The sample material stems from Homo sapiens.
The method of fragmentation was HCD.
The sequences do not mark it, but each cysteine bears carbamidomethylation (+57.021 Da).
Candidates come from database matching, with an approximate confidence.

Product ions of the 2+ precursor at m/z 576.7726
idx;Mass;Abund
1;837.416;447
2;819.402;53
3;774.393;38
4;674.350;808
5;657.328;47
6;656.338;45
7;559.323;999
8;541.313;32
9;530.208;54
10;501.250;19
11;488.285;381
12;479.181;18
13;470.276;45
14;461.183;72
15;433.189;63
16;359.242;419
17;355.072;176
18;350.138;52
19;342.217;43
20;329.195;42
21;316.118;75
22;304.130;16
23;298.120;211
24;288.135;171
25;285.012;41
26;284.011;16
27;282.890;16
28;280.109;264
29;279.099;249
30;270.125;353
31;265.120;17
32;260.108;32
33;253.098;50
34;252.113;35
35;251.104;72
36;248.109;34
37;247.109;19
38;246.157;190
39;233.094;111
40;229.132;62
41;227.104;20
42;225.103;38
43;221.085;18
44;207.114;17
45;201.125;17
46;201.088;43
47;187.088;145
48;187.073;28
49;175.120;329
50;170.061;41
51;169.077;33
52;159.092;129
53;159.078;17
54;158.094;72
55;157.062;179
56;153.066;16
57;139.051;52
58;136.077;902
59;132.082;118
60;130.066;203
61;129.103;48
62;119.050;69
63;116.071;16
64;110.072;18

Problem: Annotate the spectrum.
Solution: y_1 +R 175.120 | y_2 +A 246.157 | y_3 +I 359.242 | y_4 +E 488.285 | y_5 +A 559.323 | y_6 +D 674.350 | y_7 +Y 837.416 | y_1-NH3 158.094 | y_2-NH3 229.132 | y_3-NH3 342.217 | y_4-H2O 470.276 | y_5-H2O 541.313 | y_6-H2O 656.338 | y_6-NH3 657.328 | y_7-H2O 819.402 | b_2-H2O 298.120 | b_3-H2O 461.183 | a_2 288.135 | int. DA-CO 159.078 | int. DA 187.073 | int. AE 201.088 | int. YD-CO 251.104 | int. YD 279.099 | int. DAE 316.118 | int. YDA 350.138 | int. YDAE 479.181 | imm(Y) 136.077 | imm(W) 159.092

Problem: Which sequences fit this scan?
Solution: EWYDAEIAR
How sure: confident, 99%

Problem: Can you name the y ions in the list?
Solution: y1, y2, y3, y4, y5, y6 and y7.

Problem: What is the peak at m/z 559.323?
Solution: The ion y_5 accounts for m/z 559.323: the last 5 residues (AEIAR), charge 1+.

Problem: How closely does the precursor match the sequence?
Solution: The m/z calculates to 576.7696, so the error is +5.1 ppm.

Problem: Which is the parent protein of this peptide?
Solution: Coiled-coil domain-containing protein 50 (CCDC50, Q8IVM0), residues 172 to 180.